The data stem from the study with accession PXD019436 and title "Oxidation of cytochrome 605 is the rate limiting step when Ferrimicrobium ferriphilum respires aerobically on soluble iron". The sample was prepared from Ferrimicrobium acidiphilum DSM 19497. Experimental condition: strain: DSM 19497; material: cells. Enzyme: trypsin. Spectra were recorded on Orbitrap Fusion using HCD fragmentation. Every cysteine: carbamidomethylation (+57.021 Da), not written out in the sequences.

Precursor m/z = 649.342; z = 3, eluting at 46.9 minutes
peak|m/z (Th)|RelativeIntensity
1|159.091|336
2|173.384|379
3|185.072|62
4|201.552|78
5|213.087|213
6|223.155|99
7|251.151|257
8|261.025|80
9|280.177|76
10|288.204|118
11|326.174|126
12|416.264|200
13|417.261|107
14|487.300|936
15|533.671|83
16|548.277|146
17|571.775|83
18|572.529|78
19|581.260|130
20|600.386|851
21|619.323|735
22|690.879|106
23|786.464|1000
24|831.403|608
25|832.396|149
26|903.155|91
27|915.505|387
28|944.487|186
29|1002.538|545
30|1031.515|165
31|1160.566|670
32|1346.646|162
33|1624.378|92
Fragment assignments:
mz,ion
288.20,y2
416.26,y3
487.30,y4
600.39,y5
786.46,y6
915.51,y7
1002.54,y8
251.15,b2
548.28,b5
619.32,b6
831.40,b8
944.49,b9
1031.52,b10
1160.57,b11
1346.65,b12
690.88,y12-H2O^2
571.78,b11-H2O^2
223.16,a2
213.09,internal-PD
326.17,internal-PDL
581.26,internal-PAEAPD
159.09,immonium W
Candidates, best first:
- HLPAEAPDLSEWIAQLR (near certain)
Mods: none | Theoretical neutral mass: 1945.0058 Da | Share of listed intensity explained: 86% | Cleavages seen: 11 of 16 | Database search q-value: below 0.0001 | Taxon: Ferrimicrobium acidiphilum | Precursor neutral mass: 1945.004 Da